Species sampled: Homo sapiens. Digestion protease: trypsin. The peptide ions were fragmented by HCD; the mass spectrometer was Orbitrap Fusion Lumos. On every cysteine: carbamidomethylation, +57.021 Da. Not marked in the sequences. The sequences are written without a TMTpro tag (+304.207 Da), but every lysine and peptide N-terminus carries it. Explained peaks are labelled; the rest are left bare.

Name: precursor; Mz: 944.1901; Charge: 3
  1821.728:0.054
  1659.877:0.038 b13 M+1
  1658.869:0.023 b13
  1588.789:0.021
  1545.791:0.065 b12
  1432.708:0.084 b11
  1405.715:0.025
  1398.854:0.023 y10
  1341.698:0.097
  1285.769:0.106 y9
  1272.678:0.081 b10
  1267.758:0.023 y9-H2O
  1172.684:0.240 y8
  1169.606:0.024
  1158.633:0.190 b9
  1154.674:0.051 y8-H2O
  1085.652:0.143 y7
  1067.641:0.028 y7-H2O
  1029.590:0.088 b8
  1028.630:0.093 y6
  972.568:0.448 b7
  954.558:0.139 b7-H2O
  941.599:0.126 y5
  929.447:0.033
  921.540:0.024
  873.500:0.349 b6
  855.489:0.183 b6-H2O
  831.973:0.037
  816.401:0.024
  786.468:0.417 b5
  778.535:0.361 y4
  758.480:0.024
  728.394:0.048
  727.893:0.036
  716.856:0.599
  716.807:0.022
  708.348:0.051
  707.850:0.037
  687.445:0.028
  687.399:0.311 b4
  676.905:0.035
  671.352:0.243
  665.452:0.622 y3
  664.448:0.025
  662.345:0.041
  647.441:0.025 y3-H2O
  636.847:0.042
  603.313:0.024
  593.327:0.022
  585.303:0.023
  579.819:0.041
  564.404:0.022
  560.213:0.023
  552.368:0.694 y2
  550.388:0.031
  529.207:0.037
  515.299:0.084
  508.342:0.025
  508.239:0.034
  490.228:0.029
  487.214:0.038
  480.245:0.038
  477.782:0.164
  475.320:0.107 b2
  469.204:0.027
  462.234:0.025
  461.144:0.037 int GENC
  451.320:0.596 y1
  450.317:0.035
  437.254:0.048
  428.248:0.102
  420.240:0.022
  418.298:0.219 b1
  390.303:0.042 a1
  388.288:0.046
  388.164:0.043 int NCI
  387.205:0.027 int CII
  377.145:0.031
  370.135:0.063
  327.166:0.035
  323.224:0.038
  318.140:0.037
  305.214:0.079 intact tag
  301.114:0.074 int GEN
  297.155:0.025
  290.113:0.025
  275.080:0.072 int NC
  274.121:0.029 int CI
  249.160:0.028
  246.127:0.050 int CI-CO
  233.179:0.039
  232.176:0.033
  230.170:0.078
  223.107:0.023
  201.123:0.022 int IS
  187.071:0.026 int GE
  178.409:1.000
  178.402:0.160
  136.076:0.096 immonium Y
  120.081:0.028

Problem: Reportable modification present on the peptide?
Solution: Negative.

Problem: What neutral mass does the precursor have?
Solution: Take the m/z, subtract 1.00728, multiply what remains by 3, and you get 2829.548 Da.

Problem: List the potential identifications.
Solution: LGPDVSVGENCIISGSYILTK, probability 0.99